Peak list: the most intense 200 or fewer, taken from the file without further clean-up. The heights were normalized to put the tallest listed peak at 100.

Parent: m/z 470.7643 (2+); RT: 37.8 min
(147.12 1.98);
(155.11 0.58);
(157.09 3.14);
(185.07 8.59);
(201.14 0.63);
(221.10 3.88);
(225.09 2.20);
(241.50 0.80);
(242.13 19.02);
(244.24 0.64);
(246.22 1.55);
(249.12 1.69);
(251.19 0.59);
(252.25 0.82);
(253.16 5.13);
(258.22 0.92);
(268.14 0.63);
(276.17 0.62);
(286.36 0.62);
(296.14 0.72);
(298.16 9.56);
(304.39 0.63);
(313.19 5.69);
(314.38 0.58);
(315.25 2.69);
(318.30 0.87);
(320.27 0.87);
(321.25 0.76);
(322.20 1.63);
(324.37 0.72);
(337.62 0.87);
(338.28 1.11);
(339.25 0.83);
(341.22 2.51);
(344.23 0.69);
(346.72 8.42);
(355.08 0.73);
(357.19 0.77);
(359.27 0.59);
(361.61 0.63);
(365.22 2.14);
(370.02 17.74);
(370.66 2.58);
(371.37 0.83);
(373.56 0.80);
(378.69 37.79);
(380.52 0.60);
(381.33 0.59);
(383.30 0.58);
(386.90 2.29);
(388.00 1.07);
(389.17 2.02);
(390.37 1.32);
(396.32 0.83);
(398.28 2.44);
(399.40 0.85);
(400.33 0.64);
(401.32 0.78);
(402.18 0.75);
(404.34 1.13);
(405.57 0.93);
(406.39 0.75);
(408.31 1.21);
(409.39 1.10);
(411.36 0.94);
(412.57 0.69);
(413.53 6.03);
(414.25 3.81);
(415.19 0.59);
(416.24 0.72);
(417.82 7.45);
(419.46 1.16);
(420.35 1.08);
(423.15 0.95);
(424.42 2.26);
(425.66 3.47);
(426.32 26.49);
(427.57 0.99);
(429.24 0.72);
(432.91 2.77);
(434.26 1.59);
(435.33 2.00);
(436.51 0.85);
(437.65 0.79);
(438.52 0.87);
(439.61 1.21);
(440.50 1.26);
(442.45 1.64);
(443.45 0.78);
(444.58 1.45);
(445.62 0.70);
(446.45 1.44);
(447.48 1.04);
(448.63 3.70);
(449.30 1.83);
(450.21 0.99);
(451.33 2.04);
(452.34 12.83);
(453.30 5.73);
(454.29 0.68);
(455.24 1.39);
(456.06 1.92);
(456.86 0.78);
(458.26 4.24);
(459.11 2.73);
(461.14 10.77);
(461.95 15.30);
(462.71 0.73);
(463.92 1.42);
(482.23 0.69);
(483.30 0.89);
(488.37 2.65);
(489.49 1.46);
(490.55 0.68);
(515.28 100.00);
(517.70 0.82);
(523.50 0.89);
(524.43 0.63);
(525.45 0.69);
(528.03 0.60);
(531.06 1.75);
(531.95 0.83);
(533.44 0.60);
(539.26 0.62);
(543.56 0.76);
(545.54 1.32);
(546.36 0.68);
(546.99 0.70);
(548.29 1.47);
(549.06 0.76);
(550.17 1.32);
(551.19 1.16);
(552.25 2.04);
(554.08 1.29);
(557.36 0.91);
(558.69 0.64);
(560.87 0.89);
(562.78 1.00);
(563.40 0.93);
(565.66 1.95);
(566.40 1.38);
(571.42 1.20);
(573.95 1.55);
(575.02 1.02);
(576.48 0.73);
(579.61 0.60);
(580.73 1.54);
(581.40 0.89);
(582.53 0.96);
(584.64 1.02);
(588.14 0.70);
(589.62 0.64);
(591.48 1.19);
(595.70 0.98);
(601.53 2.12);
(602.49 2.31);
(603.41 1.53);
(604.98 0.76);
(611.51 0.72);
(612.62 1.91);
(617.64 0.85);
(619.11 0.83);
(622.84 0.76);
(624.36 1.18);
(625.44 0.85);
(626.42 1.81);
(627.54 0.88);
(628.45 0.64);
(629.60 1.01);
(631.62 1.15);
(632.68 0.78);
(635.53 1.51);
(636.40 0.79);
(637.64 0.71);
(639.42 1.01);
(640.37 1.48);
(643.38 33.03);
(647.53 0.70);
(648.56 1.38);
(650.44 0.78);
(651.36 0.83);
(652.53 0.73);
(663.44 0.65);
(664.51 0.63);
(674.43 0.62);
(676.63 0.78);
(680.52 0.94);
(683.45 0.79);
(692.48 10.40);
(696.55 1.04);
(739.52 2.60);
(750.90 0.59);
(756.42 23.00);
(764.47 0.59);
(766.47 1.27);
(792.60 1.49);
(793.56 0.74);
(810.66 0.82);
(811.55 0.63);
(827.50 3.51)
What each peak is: 185.07 b2+, 298.16 b3+, 378.69 y6++, 398.28 a4+, 414.25 y7++, 426.32 b4+, 461.95 precursor-H2O++, 515.28 y4+, 643.38 y5+, 756.42 y6+, 827.50 y7+
Proposed sequence: LALQPNER
Conf.: secure, 99%
Modifications: none
Monoisotopic mass: 939.5138 Da
Backbone bonds with an ion: 4 of 7
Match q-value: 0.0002
Protein match: Uncharacterized protein (NWMN_0860, A0A0H3K7T7)
Protein positions: 479-486
Species: Staphylococcus aureus
Measured neutral mass: 939.514 Da
Residues the ladder does not order: P5-R8

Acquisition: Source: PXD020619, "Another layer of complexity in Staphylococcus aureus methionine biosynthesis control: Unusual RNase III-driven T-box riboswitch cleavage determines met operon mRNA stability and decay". Biological source: Staphylococcus aureus subsp. aureus str. Newman. The peptides result from digestion with trypsin. Fragmentation was carried out by CID. MS2 resolution: low (0.5 m/z tolerance).